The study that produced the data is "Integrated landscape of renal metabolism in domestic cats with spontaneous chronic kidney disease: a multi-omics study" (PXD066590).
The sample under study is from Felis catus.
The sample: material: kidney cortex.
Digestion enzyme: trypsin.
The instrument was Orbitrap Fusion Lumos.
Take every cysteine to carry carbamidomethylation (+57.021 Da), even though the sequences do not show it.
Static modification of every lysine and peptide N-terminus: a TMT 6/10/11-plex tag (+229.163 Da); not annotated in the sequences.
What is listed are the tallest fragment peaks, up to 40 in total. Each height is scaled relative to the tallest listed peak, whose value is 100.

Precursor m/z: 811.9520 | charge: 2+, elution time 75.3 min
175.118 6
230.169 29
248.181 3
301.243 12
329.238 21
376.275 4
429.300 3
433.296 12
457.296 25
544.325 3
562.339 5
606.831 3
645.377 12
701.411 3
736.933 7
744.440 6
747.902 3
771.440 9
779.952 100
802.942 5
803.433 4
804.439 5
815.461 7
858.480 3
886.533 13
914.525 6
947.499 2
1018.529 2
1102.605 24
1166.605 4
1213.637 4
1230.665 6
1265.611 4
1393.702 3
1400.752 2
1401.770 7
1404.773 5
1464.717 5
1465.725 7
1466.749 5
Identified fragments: 376.28 -> y1 +K, 433.30 -> y2 +G, 562.34 -> y3 +E, 1166.61 -> y8, 329.24 -> b1 +V, 457.30 -> b2 +Q, 701.41 -> b4 +PF, 815.46 -> b5 +N, 914.53 -> b6 +V, 544.33 -> y3-H2O, 645.38 -> y4-CH4SO, 744.44 -> y5-CH4SO, 858.48 -> y6-CH4SO, 1102.61 -> y8-CH4SO, 1230.67 -> y9-CH4SO, 301.24 -> a1, 429.30 -> a2, 886.53 -> a6, 779.95 -> precursor-CH4SO^2, 802.94 -> precursor-H2O^2, 803.43 -> precursor-NH3^2, 230.17 -> intact tag
Peptide call: VQPFNVM(ox)EGK (firm, 99%)
PTMs: oxidation on M7 | Theoretical neutral mass: 1621.8904 Da | Precursor mass error: -0.6 ppm | Share of listed intensity explained: 79% | Cleavages seen: 8 of 9 | Protein match: Lysosome-associated membrane glycoprotein 2 (LAMP2, A0ABI7VVB5) | Position in protein: 411-420 | Protein's organism: Felis catus | Precursor neutral mass: 1621.889 Da | Stretches of unproven order: P3-F4